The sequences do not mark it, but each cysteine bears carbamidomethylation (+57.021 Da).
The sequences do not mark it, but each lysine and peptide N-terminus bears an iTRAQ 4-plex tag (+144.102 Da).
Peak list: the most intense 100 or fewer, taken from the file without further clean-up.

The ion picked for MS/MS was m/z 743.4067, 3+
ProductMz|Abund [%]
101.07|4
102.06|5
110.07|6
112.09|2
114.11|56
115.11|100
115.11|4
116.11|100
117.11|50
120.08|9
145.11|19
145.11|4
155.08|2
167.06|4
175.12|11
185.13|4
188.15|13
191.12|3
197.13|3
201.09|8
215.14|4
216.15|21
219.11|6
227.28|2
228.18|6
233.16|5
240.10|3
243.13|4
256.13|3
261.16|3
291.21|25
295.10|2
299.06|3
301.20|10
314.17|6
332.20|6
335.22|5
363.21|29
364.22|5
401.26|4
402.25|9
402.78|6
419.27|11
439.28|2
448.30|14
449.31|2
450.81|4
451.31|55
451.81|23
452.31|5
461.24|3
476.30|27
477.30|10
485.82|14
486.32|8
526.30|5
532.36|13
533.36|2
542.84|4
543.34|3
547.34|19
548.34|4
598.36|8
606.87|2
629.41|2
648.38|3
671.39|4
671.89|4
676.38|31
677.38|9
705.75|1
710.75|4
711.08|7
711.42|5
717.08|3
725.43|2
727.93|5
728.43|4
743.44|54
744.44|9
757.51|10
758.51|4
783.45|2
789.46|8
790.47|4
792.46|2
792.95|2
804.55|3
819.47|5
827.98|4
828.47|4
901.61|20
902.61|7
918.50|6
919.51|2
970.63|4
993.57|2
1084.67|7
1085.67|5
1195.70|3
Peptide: AFLAELEQNS[Phospho]PKIQK
Assignment confidence: near certain
Other possibilities: n/a
PTMs: phosphorylation on S10
Chemical formula: C89[13C]9H163N23[15N]3O30P
Theoretical neutral mass: 2227.1979 Da
Backbone bonds with an ion: 12 of 14
Residues the ladder does not order: Q8-S10
Interpreted peaks: 291.21 is y(1) | 419.27 is y(2) | 532.36 is y(3) | 804.55 is y(4) | 402.78 is y(4)^2+ | 901.61 is y(5) | 451.31 is y(5)^2+ | 216.15 is b(1) | 363.21 is b(2) | 476.30 is b(3) | 547.34 is b(4) | 676.38 is b(5) | 789.46 is b(6) | 918.50 is b(7) | 401.26 is y(2)-H2O | 402.25 is y(2)-NH3 | 970.63 is y(6)-H3PO4 | 485.82 is y(6)-H3PO4^2+ | 1084.67 is y(7)-H3PO4 | 542.84 is y(7)-H3PO4^2+ | 606.87 is y(8)-H3PO4^2+ | 671.39 is y(9)-H3PO4^2+ | 727.93 is y(10)-H3PO4^2+ | 792.46 is y(11)-H3PO4^2+ | 827.98 is y(12)-H3PO4^2+ | 188.15 is a(1) | 335.22 is a(2) | 448.30 is a(3) | 648.38 is a(5) | 710.75 is precursor-H3PO4^3+ | 185.13 is int(LA) | 201.09 is int(AE) | 215.14 is int(EL-CO) | 233.16 is int(FL-CO) | 243.13 is int(EL) | 261.16 is int(FL) | 314.17 is int(LAE) | 332.20 is int(FLA) | 461.24 is int(FLAE) | 101.07 is Q immonium | 102.06 is E immonium | 120.08 is F immonium | 145.11 is tag ion | 114.11 is tag reporter | 115.11 is tag reporter | 115.11 is tag reporter | 116.11 is tag reporter | 117.11 is tag reporter | 364.22 is b(2) M+1 | 449.31 is a(3) M+1 | 451.81 is y(5)^2+ M+1 | 452.31 is y(5)^2+ M+2 | 477.30 is b(3) M+1 | 486.32 is y(6)-H3PO4^2+ M+1 | 533.36 is y(3) M+1 | 543.34 is y(7)-H3PO4^2+ M+1 | 548.34 is b(4) M+1 | 671.89 is y(9)-H3PO4^2+ M+1 | 677.38 is b(5) M+1 | 711.08 is precursor-H3PO4^3+ M+1 | 711.42 is precursor-H3PO4^3+ M+2 | 728.43 is y(10)-H3PO4^2+ M+1 | 790.47 is b(6) M+1 | 792.95 is y(11)-H3PO4^2+ M+1 | 828.47 is y(12)-H3PO4^2+ M+1 | 902.61 is y(5) M+1 | 919.51 is b(7) M+1 | 1085.67 is y(7)-H3PO4 M+1

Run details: The specimen is from Mus musculus. Recorded for this sample: material: primary astrocytes; extract: singly phosphorylated peptides; fraction: 2. The sample was digested using trypsin. Instrument of acquisition: Q Exactive.